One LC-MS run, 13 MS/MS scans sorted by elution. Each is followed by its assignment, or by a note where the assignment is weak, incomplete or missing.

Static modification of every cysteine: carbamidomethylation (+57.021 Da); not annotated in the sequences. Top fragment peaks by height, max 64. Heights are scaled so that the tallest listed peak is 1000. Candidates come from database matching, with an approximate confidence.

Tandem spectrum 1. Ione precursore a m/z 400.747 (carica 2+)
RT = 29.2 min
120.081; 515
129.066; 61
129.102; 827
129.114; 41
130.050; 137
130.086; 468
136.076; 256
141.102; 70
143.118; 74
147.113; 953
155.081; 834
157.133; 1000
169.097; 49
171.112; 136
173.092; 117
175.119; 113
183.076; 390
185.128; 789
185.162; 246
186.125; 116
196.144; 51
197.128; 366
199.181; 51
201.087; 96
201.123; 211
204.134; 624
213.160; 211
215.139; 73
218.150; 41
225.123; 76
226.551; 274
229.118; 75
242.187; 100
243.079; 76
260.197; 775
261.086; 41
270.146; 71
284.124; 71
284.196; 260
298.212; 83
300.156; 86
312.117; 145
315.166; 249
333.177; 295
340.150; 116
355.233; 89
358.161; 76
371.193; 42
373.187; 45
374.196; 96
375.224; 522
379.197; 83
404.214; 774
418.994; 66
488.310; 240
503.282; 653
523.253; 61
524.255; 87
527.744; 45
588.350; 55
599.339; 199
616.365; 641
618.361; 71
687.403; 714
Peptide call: IAIVAEGK
Probability correct: 0.99
Explained intensity: 61%; Organism: Fervidobacterium pennivorans; Order not shown by the fragments: none
Matched peaks: 147.11 [y1], 204.13 [y2], 333.18 [y3], 404.21 [y4], 503.28 [y5], 616.37 [y6], 687.40 [y7], 185.13 [b2], 298.21 [b3], 129.10 [y1-H2O], 130.09 [y1-NH3], 186.13 [y2-H2O], 315.17 [y3-H2O], 599.34 [y6-NH3], 157.13 [a2], 143.12 [int. VA-CO], 171.11 [int. VA], 173.09 [int. AE-CO], 183.08 [int. AE-H2O], 201.09 [int. AE], 213.16 [int. IV], 284.20 [int. AIV], 300.16 [int. VAE], 355.23 [int. AIVA]

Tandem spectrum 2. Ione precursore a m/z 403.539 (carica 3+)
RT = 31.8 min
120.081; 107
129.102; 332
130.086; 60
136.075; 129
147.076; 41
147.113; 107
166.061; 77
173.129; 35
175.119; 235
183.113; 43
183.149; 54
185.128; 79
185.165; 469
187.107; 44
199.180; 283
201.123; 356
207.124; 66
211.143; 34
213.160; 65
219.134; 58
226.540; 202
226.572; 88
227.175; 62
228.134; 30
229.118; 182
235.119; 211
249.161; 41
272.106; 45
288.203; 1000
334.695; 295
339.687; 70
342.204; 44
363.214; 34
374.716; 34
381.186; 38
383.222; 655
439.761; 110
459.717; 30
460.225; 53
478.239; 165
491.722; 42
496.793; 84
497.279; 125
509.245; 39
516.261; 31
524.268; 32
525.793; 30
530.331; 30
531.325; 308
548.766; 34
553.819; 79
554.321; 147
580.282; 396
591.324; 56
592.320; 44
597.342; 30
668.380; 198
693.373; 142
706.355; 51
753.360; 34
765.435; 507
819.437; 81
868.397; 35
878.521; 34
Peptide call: ILNDM[+15.9949]KEAMK
Probability correct: 0.90
Explained intensity: 14%; Organism: Fervidobacterium pennivorans; Order not shown by the fragments: M5-K6, E7-M9
Matched peaks: 147.11 [y1], 478.24 [y4], 753.36 [y6], 868.40 [y7], 491.72 [y8++], 227.18 [b2], 129.10 [y1-H2O], 130.09 [y1-NH3], 460.23 [y4-H2O], 199.18 [a2]
Probably co-isolated: VLDLPHKDLR, charge 3, m/z 402.57; its peaks: 175.12 [y1], 213.16 [b2], 288.20 [y2], 531.33 [y4], 668.38 [y5], 765.44 [y6], 878.52 [y7]

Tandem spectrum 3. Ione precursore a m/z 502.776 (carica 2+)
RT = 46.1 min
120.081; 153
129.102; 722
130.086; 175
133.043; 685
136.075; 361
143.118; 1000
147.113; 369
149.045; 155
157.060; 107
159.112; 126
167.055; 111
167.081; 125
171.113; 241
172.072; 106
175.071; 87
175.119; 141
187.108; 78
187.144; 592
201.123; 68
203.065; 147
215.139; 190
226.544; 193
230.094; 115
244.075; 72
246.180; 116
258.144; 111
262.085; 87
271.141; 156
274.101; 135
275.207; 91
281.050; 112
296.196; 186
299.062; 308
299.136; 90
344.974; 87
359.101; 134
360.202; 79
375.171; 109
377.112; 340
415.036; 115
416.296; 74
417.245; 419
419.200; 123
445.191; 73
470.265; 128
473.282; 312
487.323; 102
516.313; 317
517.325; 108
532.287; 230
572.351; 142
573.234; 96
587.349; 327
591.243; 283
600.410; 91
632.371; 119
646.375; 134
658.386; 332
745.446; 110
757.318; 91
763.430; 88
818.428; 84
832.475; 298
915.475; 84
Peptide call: SDAMILVQK
Probability correct: 0.90
Explained intensity: 15%; Organism: Fervidobacterium pennivorans; Order not shown by the fragments: S1-D2, L6-Q8
Matched peaks: 147.11 [y1], 487.32 [y4], 600.41 [y5], 203.07 [b2], 274.10 [b3], 129.10 [y1-H2O], 130.09 [y1-NH3], 258.14 [y2-NH3], 175.07 [a2]

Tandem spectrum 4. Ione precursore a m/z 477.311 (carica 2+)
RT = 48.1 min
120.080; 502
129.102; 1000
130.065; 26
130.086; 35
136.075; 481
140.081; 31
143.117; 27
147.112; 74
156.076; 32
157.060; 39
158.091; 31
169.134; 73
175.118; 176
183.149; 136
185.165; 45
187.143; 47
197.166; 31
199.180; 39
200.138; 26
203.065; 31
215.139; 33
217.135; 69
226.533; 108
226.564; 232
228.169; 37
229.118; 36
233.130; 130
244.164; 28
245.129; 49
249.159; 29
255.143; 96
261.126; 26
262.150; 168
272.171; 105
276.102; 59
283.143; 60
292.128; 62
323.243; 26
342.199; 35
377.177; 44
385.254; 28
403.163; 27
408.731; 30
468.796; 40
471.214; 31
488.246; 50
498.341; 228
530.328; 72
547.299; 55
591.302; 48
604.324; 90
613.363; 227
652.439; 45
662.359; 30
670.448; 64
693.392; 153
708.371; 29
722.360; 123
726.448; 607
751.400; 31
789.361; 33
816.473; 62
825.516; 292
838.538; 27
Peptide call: KVIDLIPR
Probability correct: 0.99
Explained intensity: 29%; Organism: Fervidobacterium pennivorans; Order not shown by the fragments: none
Matched peaks: 175.12 [y1], 272.17 [y2], 385.25 [y3], 498.34 [y4], 613.36 [y5], 726.45 [y6], 825.52 [y7], 228.17 [b2], 158.09 [y1-NH3], 255.14 [y2-NH3], 323.24 [b3-H2O], 468.80 [precursor-NH3++], 342.20 [int. IDL]

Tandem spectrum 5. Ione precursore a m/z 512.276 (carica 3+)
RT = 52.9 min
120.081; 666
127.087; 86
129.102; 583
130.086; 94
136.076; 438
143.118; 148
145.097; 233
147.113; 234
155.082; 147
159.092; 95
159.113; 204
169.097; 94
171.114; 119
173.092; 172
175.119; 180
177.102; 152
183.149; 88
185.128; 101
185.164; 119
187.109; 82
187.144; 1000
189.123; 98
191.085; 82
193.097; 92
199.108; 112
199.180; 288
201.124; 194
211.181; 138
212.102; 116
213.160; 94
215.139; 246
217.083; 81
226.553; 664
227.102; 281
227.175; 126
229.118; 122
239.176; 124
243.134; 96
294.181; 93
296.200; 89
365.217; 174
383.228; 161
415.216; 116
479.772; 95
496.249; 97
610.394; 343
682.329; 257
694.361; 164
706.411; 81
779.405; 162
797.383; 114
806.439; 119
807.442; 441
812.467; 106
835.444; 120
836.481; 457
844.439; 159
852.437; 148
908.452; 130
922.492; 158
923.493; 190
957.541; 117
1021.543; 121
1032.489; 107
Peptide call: ATDIILESM[+15.9949]EKLR
Probability correct: 0.90
Explained intensity: 10%; Organism: Fervidobacterium pennivorans; Order not shown by the fragments: A1-T2, D3-I5, S8-L12
Matched peaks: 175.12 [y1], 779.41 [y6], 908.45 [y7], 1021.54 [y8], 173.09 [b2], 957.54 [y8-CH4SO], 155.08 [b2-H2O], 145.10 [a2]

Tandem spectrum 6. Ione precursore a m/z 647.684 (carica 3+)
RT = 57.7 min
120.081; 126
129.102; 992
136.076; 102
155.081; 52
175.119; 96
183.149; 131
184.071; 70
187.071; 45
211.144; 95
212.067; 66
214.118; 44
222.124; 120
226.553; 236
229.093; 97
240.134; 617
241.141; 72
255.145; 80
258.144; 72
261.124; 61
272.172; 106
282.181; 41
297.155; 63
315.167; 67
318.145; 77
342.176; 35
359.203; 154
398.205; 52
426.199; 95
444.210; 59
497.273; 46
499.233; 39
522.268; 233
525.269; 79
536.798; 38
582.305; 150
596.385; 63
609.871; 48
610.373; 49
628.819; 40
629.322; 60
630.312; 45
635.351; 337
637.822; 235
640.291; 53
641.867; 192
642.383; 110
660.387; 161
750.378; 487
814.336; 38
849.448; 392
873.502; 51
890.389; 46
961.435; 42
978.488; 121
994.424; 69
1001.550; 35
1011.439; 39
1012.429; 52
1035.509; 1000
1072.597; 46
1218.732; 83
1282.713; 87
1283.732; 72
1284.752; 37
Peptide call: NNGPYIPIAQNVPIM[+15.9949]KR
Probability correct: 0.90
Explained intensity: 14%; Organism: Fervidobacterium pennivorans; Order not shown by the fragments: G3-I6, P7-I8, N11-V12, P13-K16
Matched peaks: 175.12 [y1], 660.39 [y5], 873.50 [y7], 1001.55 [y8], 1072.60 [y9], 536.80 [y9++], 1282.71 [y11], 641.87 [y11++], 229.09 [b2], 596.39 [y5-CH4SO], 1218.73 [y11-CH4SO], 609.87 [y11-CH4SO++], 212.07 [b2-NH3], 136.08 [Imm-Y], 610.37 [y11-CH4SO++ 13C]

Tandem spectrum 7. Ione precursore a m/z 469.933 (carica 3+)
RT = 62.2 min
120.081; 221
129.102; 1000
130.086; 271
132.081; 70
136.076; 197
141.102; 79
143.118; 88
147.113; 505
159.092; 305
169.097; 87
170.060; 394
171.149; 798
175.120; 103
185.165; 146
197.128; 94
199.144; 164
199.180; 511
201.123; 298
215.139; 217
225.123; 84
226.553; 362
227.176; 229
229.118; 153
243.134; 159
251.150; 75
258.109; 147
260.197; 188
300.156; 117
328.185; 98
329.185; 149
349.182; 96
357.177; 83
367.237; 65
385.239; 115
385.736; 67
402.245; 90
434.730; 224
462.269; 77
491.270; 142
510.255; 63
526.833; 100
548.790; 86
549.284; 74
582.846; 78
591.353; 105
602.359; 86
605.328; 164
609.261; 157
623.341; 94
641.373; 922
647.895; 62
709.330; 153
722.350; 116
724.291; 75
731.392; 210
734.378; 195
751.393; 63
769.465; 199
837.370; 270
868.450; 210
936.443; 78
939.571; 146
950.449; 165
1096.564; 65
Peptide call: VVLDLHDQDIIK
Probability correct: 0.99
Explained intensity: 34%; Organism: Fervidobacterium pennivorans; Order not shown by the fragments: D7-I10
Matched peaks: 147.11 [y1], 260.20 [y2], 731.39 [y6], 868.45 [y7], 434.73 [y7++], 491.27 [y8++], 1096.56 [y9], 548.79 [y9++], 605.33 [y10++], 199.14 [b2], 129.10 [y1-H2O], 130.09 [y1-NH3], 171.15 [a2], 328.19 [int. VLD], 357.18 [int. QDI]

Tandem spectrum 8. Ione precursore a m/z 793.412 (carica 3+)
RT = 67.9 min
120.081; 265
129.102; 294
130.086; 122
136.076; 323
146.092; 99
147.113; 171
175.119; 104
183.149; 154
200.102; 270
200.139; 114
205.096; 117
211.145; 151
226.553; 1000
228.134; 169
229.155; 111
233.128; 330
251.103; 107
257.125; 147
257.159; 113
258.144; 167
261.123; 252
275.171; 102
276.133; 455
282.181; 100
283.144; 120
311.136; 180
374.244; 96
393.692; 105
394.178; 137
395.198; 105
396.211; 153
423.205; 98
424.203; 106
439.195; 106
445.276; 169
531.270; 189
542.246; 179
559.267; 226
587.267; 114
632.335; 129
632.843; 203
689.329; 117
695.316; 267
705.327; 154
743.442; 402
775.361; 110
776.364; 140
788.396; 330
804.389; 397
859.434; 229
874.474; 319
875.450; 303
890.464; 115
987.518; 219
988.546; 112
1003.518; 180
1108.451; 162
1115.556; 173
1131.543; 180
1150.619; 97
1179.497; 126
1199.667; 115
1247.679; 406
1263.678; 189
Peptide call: KGEMAATVAQQPYLM[+15.9949]GQLAVQK
Probability correct: 0.55
Not ruled out: KGEM[+15.9949]AATVAQQPYLMGQLAVQK (0.35)
Organism: Fervidobacterium pennivorans
Matched peaks, taking the likeliest candidate: 147.11 [y1], 275.17 [y2], 374.24 [y3], 445.28 [y4], 743.44 [y7], 1263.68 [y11], 632.34 [y11++], 689.33 [b7], 788.40 [b8], 859.43 [b9], 1115.56 [b11], 129.10 [y1-H2O], 130.09 [y1-NH3], 257.16 [y2-H2O], 258.14 [y2-NH3], 136.08 [Imm-Y]

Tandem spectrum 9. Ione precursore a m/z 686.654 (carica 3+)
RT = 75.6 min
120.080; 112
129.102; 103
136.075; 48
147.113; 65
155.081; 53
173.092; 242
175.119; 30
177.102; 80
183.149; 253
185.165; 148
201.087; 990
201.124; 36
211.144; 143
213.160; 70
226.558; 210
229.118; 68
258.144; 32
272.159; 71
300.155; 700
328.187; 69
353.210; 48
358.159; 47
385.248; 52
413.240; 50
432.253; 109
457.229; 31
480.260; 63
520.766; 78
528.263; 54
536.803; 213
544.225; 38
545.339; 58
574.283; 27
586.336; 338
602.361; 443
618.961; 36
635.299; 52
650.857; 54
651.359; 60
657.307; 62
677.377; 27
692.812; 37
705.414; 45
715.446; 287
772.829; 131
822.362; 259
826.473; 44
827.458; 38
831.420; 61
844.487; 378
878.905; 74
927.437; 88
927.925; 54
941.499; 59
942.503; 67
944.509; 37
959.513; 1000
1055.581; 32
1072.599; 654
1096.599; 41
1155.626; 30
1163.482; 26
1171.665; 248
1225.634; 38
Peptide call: GFPIVCDNDYGDFRLNR
Probability correct: 0.90
Explained intensity: 12%; Organism: Fervidobacterium pennivorans; Order not shown by the fragments: G1-F2, N8-D9, Y10-D12, F13-N16
Matched peaks: 175.12 [y1], 705.41 [y5], 353.21 [y5++], 520.77 [y8++], 635.30 [y10++], 692.81 [y11++], 772.83 [y12++], 822.36 [y13++], 878.91 [y14++], 927.44 [y15++], 1163.48 [b10-H2O], 177.10 [a2], 120.08 [Imm-F], 136.08 [Imm-Y]

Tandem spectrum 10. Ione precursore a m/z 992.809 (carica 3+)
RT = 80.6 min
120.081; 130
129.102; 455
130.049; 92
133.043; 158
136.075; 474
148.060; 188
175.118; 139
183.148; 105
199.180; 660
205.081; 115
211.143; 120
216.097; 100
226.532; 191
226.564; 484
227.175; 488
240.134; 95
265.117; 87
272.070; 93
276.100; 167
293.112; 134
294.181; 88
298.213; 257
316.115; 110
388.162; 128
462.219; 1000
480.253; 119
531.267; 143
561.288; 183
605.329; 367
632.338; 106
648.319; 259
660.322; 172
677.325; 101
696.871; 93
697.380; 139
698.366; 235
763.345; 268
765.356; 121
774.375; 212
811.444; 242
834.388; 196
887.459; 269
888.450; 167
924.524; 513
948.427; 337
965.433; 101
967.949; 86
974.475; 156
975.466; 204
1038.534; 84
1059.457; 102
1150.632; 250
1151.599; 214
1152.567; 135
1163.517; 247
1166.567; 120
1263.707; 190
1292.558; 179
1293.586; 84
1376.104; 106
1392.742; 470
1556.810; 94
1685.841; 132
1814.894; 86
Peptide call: LLAFSAAHLPEIEYEESQNADSVKEGE
Probability correct: 0.99
Explained intensity: 57%; Organism: Fervidobacterium pennivorans; Order not shown by the fragments: F4-H8, P10-E11, Y14-E15, S17-Q18, K24-E25
Matched peaks: 148.06 [y1], 205.08 [y2], 462.22 [y4], 561.29 [y5], 648.32 [y6], 763.35 [y7], 834.39 [y8], 948.43 [y9], 1163.52 [y11], 1292.56 [y12], 227.18 [b2], 298.21 [b3], 811.44 [b8], 924.52 [b9], 1150.63 [b11], 1263.71 [b12], 1392.74 [b13], 696.87 [b13++], 130.05 [y1-H2O], 316.12 [y3-H2O], 1059.46 [y10-NH3], 199.18 [a2], 183.15 [int. LP-CO], 211.14 [int. LP], 216.10 [int. SQ], 265.12 [int. EY-CO], 293.11 [int. EY], 120.08 [Imm-F], 136.08 [Imm-Y]

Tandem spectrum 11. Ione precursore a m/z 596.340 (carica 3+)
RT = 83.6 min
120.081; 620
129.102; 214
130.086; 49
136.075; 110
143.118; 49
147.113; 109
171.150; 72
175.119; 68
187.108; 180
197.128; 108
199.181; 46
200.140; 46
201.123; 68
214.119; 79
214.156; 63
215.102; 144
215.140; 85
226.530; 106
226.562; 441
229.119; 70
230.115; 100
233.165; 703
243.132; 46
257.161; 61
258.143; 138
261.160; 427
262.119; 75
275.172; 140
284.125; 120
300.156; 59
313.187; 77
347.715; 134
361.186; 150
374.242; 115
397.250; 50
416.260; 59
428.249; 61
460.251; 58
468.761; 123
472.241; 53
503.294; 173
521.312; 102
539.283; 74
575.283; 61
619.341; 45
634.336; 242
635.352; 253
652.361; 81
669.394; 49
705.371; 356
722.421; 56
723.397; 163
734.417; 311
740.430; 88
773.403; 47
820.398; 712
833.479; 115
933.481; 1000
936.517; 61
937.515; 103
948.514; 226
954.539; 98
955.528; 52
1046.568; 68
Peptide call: QLAKDIAVDVVNFVQK
Probability correct: 0.99
Explained intensity: 40%; Organism: Fervidobacterium pennivorans; Order not shown by the fragments: Q1-A3, K4-I6
Matched peaks: 147.11 [y1], 275.17 [y2], 374.24 [y3], 521.31 [y4], 261.16 [y4++], 635.35 [y5], 734.42 [y6], 833.48 [y7], 948.51 [y8], 313.19 [b3], 669.39 [b6], 740.43 [b7], 129.10 [y1-H2O], 130.09 [y1-NH3], 257.16 [y2-H2O], 258.14 [y2-NH3], 539.28 [b5-NH3], 652.36 [b6-NH3], 722.42 [b7-H2O], 723.40 [b7-NH3], 936.52 [b9-H2O], 468.76 [b9-H2O++], 214.16 [a2], 300.16 [int. DIA], 361.19 [int. VNF], 428.25 [int. LAKD], 120.08 [Imm-F]

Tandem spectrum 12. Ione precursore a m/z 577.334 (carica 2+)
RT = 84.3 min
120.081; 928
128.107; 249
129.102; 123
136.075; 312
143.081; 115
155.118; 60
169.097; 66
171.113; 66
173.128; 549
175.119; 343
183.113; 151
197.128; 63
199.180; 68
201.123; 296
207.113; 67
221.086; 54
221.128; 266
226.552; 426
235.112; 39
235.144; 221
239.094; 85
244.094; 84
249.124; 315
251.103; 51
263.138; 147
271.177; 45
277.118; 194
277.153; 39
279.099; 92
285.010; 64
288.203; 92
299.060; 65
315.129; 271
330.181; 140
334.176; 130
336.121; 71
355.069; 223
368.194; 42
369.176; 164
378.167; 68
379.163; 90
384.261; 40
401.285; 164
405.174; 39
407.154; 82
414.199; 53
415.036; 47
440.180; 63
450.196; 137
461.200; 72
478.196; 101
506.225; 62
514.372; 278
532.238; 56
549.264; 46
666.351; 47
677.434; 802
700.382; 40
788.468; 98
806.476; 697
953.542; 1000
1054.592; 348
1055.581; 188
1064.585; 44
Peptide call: VTFEYILIR
Probability correct: 0.99
Explained intensity: 63%; Organism: Fervidobacterium pennivorans; Order not shown by the fragments: none
Matched peaks: 175.12 [y1], 288.20 [y2], 401.29 [y3], 514.37 [y4], 677.43 [y5], 806.48 [y6], 953.54 [y7], 1054.59 [y8], 201.12 [b2], 271.18 [y2-NH3], 384.26 [y3-NH3], 788.47 [y6-H2O], 183.11 [b2-H2O], 330.18 [b3-H2O], 173.13 [a2], 221.13 [int. TF-CO], 249.12 [int. TF], 277.12 [int. FE], 277.15 [int. YI], 378.17 [int. TFE], 440.18 [int. FEY], 120.08 [Imm-F], 136.08 [Imm-Y]

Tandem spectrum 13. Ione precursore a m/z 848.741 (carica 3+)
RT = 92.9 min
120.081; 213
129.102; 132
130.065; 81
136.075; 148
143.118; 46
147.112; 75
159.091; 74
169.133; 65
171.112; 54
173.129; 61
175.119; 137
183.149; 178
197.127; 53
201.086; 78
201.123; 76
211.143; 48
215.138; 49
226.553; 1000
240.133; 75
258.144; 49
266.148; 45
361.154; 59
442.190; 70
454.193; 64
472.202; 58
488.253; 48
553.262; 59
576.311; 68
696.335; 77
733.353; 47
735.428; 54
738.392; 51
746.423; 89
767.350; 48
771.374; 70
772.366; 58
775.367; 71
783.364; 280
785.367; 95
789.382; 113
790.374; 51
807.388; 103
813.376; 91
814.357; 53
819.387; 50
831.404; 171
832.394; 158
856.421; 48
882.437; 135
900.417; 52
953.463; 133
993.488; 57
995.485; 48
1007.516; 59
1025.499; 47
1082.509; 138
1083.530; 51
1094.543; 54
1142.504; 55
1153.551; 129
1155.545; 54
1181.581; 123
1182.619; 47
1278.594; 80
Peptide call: EATGTFTVPSASEIAEAVSNSGYQK
Probability correct: 0.90
Explained intensity: 33%; Organism: Fervidobacterium pennivorans; Order not shown by the fragments: E1-A2, T3-V8, P9-E13, N20-Q24
Matched peaks: 147.11 [y1], 696.34 [y6], 783.36 [y7], 882.44 [y8], 953.46 [y9], 1082.51 [y10], 1153.55 [y11], 201.09 [b2], 807.39 [b8], 1278.59 [b13], 129.10 [y1-H2O], 258.14 [y2-NH3], 733.35 [y14-NH3++], 442.19 [b5-H2O], 789.38 [b8-H2O], 472.20 [int. PSASE], 120.08 [Imm-F], 136.08 [Imm-Y]

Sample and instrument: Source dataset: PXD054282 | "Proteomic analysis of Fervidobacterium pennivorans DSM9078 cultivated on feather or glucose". Taxonomy: Fervidobacterium pennivorans DSM 9078. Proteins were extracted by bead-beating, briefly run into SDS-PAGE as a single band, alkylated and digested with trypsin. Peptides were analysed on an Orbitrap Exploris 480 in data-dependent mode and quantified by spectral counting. Experimental condition: strain: DSM 9078; genome: CP003260. Digest: trypsin. Acquisition was done on Orbitrap Exploris 480.